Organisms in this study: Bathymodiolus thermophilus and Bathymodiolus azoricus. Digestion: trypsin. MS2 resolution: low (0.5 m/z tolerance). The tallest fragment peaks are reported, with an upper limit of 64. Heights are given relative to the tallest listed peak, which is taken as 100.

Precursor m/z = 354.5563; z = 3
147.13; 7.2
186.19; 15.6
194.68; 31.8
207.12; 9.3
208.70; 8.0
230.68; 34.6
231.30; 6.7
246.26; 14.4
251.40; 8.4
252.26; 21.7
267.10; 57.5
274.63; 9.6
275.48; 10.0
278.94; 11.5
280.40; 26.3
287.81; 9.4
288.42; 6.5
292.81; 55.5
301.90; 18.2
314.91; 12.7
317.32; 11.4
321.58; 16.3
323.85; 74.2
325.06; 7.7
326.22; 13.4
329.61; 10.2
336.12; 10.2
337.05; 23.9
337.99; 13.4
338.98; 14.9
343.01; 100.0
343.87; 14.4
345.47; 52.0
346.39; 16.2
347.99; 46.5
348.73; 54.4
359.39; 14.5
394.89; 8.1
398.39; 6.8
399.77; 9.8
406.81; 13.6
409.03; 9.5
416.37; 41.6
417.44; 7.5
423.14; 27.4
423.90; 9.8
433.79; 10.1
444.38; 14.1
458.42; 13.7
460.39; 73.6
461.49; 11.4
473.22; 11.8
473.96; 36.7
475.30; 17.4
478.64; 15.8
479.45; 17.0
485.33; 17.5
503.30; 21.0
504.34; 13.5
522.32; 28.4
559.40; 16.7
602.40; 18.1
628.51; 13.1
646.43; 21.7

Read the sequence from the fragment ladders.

With m/z 354.5563 and charge 3+, the precursor has a neutral mass of 1060.647 Da.

For the y series, read from the C-terminus and start from water plus a proton (19.018):
y1 147.13: +128.11 = K/Q
y2 246.26: +99.13 = V
y3 359.39: +113.13 = L/I
y4 460.39: +101.00 = T
y5 559.40: +99.01 = V
y6 646.43: +87.03 = S
Remainder from the last y ion to MH+: 415.22 = residues not identified by this step

b series read N-terminus first; origin at a proton (1.007):
b ion 416.37: +415.36 = residues not identified by this step
b ion 503.30: +86.93 = S
b ion 602.40: +99.10 = V

That gives {415.36}SVTLV(K/Q); these steps do not settle the rest. Each L may be isoleucine.

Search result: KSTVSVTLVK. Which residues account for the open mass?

415.36 = KSTV (calculated 415.243)
Peptide mass: 1060.649 Da (calculated).

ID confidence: 99%
Assignments: y1 147.13, b4^2+ 208.70, y4^2+ 230.68, y2 246.26, b5^2+ 252.26, y5^2+ 280.40, b6-H2O^2+ 292.81, b6^2+ 301.90, y6^2+ 323.85, precursor-H2O^3+ 348.73, y3 359.39, b4-H2O 398.39, b8^2+ 409.03, b4 416.37, b4 M+1 417.44, b9^2+ or y9-H2O^2+ 458.42, y4 460.39, y4 M+1 461.49, b5-H2O 485.33, b5 503.30, y5 559.40, b6 602.40, y6 646.43